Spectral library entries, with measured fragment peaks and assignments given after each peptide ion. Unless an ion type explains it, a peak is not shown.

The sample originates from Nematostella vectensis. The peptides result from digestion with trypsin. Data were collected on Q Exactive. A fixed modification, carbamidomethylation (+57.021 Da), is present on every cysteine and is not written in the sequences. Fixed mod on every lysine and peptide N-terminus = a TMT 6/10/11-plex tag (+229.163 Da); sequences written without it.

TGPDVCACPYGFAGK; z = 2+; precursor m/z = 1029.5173
mass: 230.169; y: 100; id: intact tag
mass: 600.317; y: 58; id: b4
mass: 968.537; y: 34; id: y7
mass: 433.296; y: 27; id: y2
mass: 376.275; y: 25; id: y1
mass: 331.216; y: 18; id: b1
mass: 708.422; y: 18; id: y5
mass: 504.333; y: 17; id: y3
mass: 1090.485; y: 15; id: b8
mass: 699.384; y: 11; id: b5
mass: 930.453; y: 11; id: b7
mass: 303.222; y: 10; id: a1
mass: 388.238; y: 10; id: b2
mass: 1062.486; y: 10; id: a8
mass: 859.414; y: 9; id: b6
mass: 651.400; y: 8; id: y4
mass: 1359.635; y: 7; id: y10
mass: 1128.565; y: 7; id: y8
mass: 1199.602; y: 6; id: y9
mass: 1458.702; y: 6; id: y11
mass: 133.043; y: 5; id: immonium C(cam)
mass: 902.457; y: 4; id: a7
Assignment confidence: confident, 99%

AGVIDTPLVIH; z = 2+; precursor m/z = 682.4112
mass: 156.076; y: 100; id: y1
mass: 786.453; y: 36; id: b6
mass: 685.405; y: 32; id: b5
mass: 996.589; y: 32; id: b8
mass: 110.071; y: 29; id: immonium H
mass: 269.160; y: 29; id: y2
mass: 1095.657; y: 21; id: b9
mass: 768.442; y: 12; id: b6-H2O
mass: 457.296; y: 12; id: b3
mass: 570.380; y: 9; id: b4
mass: 230.169; y: 8; id: intact tag
mass: 251.149; y: 6; id: y2-H2O
mass: 1208.741; y: 6; id: b10
mass: 211.143; y: 6; id: int. PL
mass: 968.594; y: 6; id: a8
mass: 1067.662; y: 4; id: a9
mass: 183.148; y: 4; id: int. PL-CO
mass: 310.211; y: 4; id: int. PLV
mass: 368.228; y: 4; id: y3
mass: 883.505; y: 4; id: b7
mass: 301.206; y: 3; id: b1
mass: 429.300; y: 3; id: a3
mass: 358.227; y: 3; id: b2
mass: 758.457; y: 3; id: a6
mass: 865.496; y: 2; id: b7-H2O
mass: 978.579; y: 2; id: b8-H2O
mass: 679.411; y: 1; id: y6
mass: 273.211; y: 1; id: a1
mass: 578.364; y: 1; id: y5
mass: 411.259; y: 1; id: int. TPLV
Assignment confidence: confident, 99%

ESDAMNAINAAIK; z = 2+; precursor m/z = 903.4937
mass: 561.270; y: 100; id: b3
mass: 230.169; y: 95; id: intact tag
mass: 376.274; y: 92; id: y1
mass: 948.425; y: 59; id: b7
mass: 489.358; y: 42; id: y2
mass: 745.474; y: 42; id: y5
mass: 877.389; y: 40; id: b6
mass: 894.979; y: 38; id: prec-NH3²⁺
mass: 632.306; y: 35; id: b4
mass: 359.211; y: 34; id: b1
mass: 1061.510; y: 34; id: b8
mass: 560.395; y: 33; id: y3
mass: 1317.625; y: 28; id: b11
mass: 631.432; y: 28; id: y4
mass: 763.346; y: 27; id: b5
mass: 1245.715; y: 26; id: y10
mass: 1246.589; y: 24; id: b10
mass: 1175.552; y: 23; id: b9
mass: 858.557; y: 20; id: y6
mass: 331.216; y: 19; id: a1
mass: 1043.636; y: 18; id: y8
mass: 1430.712; y: 16; id: b12
mass: 894.486; y: 16; id: prec-H2O²⁺
mass: 929.594; y: 15; id: y7
mass: 1174.677; y: 10; id: y9
mass: 920.430; y: 10; id: a7
mass: 1447.773; y: 10; id: y12
mass: 735.350; y: 9; id: a5
mass: 849.392; y: 6; id: a6
mass: 1360.742; y: 6; id: y11
mass: 1033.515; y: 5; id: a8
mass: 1300.596; y: 5; id: b11-NH3
mass: 418.248; y: 4; id: a2
mass: 728.448; y: 4; id: y5-NH3
mass: 186.086; y: 4; id: int. NA
Assignment confidence: confident, 99%

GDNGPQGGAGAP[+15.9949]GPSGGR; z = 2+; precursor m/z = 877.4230
mass: 402.217; y: 100; id: b2
mass: 1111.529; y: 83; id: b11
mass: 1352.625; y: 83; id: y16
mass: 643.313; y: 72; id: y7
mass: 1238.582; y: 43; id: y15
mass: 230.169; y: 42; id: intact tag
mass: 626.287; y: 42; id: y7-NH3
mass: 1040.492; y: 41; id: b10
mass: 956.451; y: 41; id: y12
mass: 516.260; y: 38; id: b3
mass: 1181.562; y: 34; id: y14
mass: 1083.533; y: 31; id: a11
mass: 573.281; y: 30; id: b4
mass: 798.391; y: 27; id: b6
mass: 175.118; y: 23; id: y1
mass: 983.471; y: 23; id: b9
mass: 771.372; y: 22; id: y9
mass: 912.434; y: 18; id: b8
mass: 899.430; y: 16; id: y11
mass: 287.190; y: 15; id: b1
mass: 855.414; y: 14; id: b7
mass: 1281.598; y: 14; id: b13
mass: 714.350; y: 13; id: y8
mass: 473.245; y: 11; id: y5
mass: 1335.600; y: 11; id: y16-NH3
mass: 770.397; y: 11; id: a6
mass: 1094.501; y: 10; id: b11-NH3
mass: 955.478; y: 10; id: a9
mass: 289.161; y: 10; id: y3
mass: 842.409; y: 10; id: y10
mass: 545.287; y: 9; id: a4
mass: 1467.652; y: 9; id: y17
mass: 488.265; y: 9; id: a3
mass: 112.087; y: 8; id: immonium R-NH3
mass: 530.267; y: 8; id: y6
mass: 1084.514; y: 8; id: y13
mass: 158.092; y: 7; id: y1-NH3
mass: 355.159; y: 6; id: int. P[+15.9949]GPS
mass: 1066.505; y: 6; id: y13-H2O
mass: 259.196; y: 6; id: a1
mass: 232.139; y: 6; id: y2
mass: 670.334; y: 5; id: b5
mass: 1023.470; y: 5; id: b10-NH3
mass: 171.076; y: 5; id: int. P[+15.9949]G
mass: 1067.483; y: 4; id: y13-NH3
mass: 412.181; y: 4; id: int. P[+15.9949]GPSG
Assignment confidence: probable, 90%

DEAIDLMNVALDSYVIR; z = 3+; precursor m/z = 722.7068
mass: 773.376; y: 100; id: b5
mass: 886.459; y: 57; id: b6
mass: 104.052; y: 48; id: immonium M
mass: 936.501; y: 40; id: y8
mass: 637.358; y: 35; id: y5
mass: 545.269; y: 24; id: b3
mass: 175.116; y: 23; id: y1
mass: 865.465; y: 23; id: y7
mass: 752.382; y: 22; id: y6
mass: 658.352; y: 20; id: b4
mass: 246.087; y: 14; id: int. MN
mass: 1017.498; y: 13; id: b7
mass: 186.121; y: 11; id: int. NV-CO
mass: 1131.538; y: 11; id: b8
mass: 229.115; y: 9; id: int. ID
mass: 1149.609; y: 8; id: y10
mass: 474.232; y: 7; id: b2
mass: 1035.568; y: 6; id: y9
mass: 1230.606; y: 6; id: b9
mass: 214.115; y: 6; id: int. NV
mass: 271.172; y: 6; id: y2-NH3
mass: 288.199; y: 5; id: y2
mass: 550.327; y: 4; id: y4
mass: 345.192; y: 4; id: b1
mass: 387.266; y: 4; id: y3
mass: 201.120; y: 4; id: int. ID-CO
mass: 251.099; y: 3; id: int. SY
mass: 136.074; y: 3; id: immonium Y
mass: 348.114; y: 3; id: int. DSY-H2O
mass: 350.166; y: 3; id: int. SYV
mass: 157.131; y: 3; id: int. AI-CO
mass: 366.124; y: 3; id: int. DSY
mass: 285.152; y: 3; id: int. NVA
mass: 465.191; y: 3; id: int. DSYV
mass: 370.239; y: 2; id: y3-NH3
mass: 300.151; y: 2; id: int. AID
mass: 858.465; y: 2; id: a6
mass: 630.357; y: 2; id: a4
mass: 158.090; y: 2; id: y1-NH3
mass: 359.169; y: 2; id: int. LMN
mass: 217.134; y: 2; id: int. LM-CO
mass: 230.167; y: 2; id: intact tag
mass: 185.126; y: 2; id: int. AI
mass: 345.155; y: 2; id: int. MNV
mass: 171.110; y: 2; id: int. VA
mass: 517.276; y: 2; id: a3
mass: 213.156; y: 2; id: int. VI
mass: 245.128; y: 2; id: int. LM
mass: 1280.647; y: 2; id: y11
mass: 185.162; y: 1; id: int. VI-CO
mass: 223.104; y: 1; id: int. SY-CO
mass: 316.146; y: 1; id: int. LDS
mass: 918.491; y: 1; id: y8-H2O
mass: 1103.545; y: 1; id: a8
mass: 143.116; y: 1; id: int. VA-CO
Assignment confidence: probable, 90%